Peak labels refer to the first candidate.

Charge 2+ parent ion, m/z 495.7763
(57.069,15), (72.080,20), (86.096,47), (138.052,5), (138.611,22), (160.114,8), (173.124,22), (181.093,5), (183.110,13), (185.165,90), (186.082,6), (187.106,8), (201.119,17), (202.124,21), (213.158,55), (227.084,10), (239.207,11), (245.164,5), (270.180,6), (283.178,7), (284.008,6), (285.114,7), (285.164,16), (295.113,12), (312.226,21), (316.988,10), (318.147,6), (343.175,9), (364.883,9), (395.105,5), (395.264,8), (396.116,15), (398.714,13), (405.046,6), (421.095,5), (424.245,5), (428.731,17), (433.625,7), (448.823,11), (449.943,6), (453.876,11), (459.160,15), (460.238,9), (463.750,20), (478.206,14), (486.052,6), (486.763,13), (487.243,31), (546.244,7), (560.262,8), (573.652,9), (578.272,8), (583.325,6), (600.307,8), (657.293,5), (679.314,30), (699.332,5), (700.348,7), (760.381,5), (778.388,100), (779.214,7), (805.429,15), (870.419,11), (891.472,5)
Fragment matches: 578.27 (y6); 679.31 (y7); 778.39 (y8); 891.47 (y9); 213.16 (b2); 312.23 (b3); 201.12 (y2-NH3); 560.26 (y6-H2O); 760.38 (y8-H2O); 395.26 (b4-H2O); 185.17 (a2); 486.76 (precursor-H2O(2+)); 72.08 (immonium V); 86.10 (immonium L/I)
Matches:
1. VLVTESGSAK 65%
Neutral mass: 989.538 Da

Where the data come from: The sample analysed here came from Morus alba. Experimental condition: material: suspension culture cells; extract: total protein, phenol extraction, tryptic digest. The peptides result from digestion with trypsin. The instrument in this experiment was 6550 iFunnel Q-TOF LC/MS; ions were fragmented by CID.